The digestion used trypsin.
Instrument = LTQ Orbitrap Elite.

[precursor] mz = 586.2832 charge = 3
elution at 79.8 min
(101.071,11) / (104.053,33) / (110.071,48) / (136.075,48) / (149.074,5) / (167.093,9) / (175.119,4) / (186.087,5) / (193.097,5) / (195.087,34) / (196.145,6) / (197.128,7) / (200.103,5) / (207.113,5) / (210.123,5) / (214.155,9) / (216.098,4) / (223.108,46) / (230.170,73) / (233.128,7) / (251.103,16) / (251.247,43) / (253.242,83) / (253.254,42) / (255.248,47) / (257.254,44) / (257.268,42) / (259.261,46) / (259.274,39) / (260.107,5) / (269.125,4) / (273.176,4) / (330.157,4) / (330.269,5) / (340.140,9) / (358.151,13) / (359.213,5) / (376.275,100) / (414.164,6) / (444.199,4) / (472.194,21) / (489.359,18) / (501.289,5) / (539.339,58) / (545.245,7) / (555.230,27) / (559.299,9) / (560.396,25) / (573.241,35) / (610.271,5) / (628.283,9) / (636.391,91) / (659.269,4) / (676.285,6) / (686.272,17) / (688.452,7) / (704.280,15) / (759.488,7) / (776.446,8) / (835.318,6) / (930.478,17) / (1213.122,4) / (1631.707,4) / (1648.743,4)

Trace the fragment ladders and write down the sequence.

Neutral mass 1755.828 Da (precursor m/z 586.2832, 3+).

In the y series, reading runs from the C-terminus and begins at water plus a proton (19.018):
y1 376.275: +357.257 = K(+229.16)
y2 539.339: +163.064 = Y
y3 636.391: +97.052 = P
From the final y ion to the whole peptide (MH+): 1120.44 = an unassigned stretch

b series, read from the N-terminus, beginning at a proton (1.007):
b2 195.087: +194.080 = a gap that fits G + H (order open)
b3 358.151: +163.064 = Y
b4 472.194: +114.043 = N
b5 573.241: +101.047 = T
b6 704.280: +131.039 = M
b7 835.318: +131.038 = M

From b 835.318, y 636.391 and the neutral mass: 286.13 = an unassigned stretch

Result: [gap 194.080]YNTMM[gap 286.13]PYK[+229.1629], incomplete where a mass is shown.

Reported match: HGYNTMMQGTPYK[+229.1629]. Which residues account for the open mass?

Gap 194.080 -> HG (194.080)
Gap 286.13 -> QGT (286.128)
The peptide's calculated mass is 1755.828 Da.

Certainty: 0.99
Annotated peaks:
immonium Q: 101.071
immonium M: 104.053
immonium H: 110.071
immonium Y: 136.075
a2: 167.093
int(QG): 186.087
b2: 195.087
int(NT): 216.098
intact tag: 230.170
int(MQ): 260.107
a3: 330.157
b3-H2O: 340.140
b3: 358.151
y1: 376.275
a4: 444.199
b4: 472.194
y2: 539.339
a5: 545.245
b5-H2O: 555.230
b5: 573.241
y3: 636.391
a6: 676.285
b6-H2O: 686.272
b6: 704.280
y5-H2O: 776.446
b7: 835.318